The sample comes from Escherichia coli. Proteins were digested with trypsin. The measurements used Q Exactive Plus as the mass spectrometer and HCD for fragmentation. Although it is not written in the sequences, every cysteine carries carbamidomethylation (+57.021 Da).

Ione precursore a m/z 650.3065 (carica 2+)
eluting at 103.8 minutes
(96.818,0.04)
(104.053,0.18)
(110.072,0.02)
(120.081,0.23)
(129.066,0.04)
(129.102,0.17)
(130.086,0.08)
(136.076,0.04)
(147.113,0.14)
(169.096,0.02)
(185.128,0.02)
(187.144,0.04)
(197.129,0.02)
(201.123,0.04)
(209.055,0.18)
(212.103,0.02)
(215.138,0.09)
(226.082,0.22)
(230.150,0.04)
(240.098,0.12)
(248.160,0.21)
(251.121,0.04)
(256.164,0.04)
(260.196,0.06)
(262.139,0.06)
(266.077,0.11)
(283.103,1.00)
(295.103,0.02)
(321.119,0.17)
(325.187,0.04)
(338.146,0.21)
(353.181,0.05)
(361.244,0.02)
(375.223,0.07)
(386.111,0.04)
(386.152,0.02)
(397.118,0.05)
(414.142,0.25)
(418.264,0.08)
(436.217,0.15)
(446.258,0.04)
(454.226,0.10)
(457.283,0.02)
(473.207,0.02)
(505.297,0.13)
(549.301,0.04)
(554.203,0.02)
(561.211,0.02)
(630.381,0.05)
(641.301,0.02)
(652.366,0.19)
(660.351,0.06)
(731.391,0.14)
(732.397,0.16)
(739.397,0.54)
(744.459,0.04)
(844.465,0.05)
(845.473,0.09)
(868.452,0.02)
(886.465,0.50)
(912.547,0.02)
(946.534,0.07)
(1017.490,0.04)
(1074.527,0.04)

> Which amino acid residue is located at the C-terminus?
Lysine, symbol K.

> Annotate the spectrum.
y1 = 147.113; y2 = 248.160; y3 = 361.244; y4 = 418.264; y5 = 505.297; y6 = 652.366; y7 = 739.397; y8 = 886.465; y10 = 1074.527; b2 = 226.082; b3 = 283.103; b4 = 414.142; b5 = 561.211; y1-H2O = 129.102; y1-NH3 = 130.086; y2-H2O = 230.150; y8-H2O = 868.452; b2-NH3 = 209.055; b3-NH3 = 266.077; b4-NH3 = 397.118; precursor-H2O^2 = 641.301; internal-LT-CO = 187.144; internal-LT-H2O = 197.129; internal-LT = 215.138; imm(M) = 104.053; imm(F) = 120.081

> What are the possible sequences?
(-17.03)-QNGMFSFSGLTK [0.99]

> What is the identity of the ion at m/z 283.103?
For m/z 283.103, the assignment is b3: the first 3 residues (QNG), charge 1+.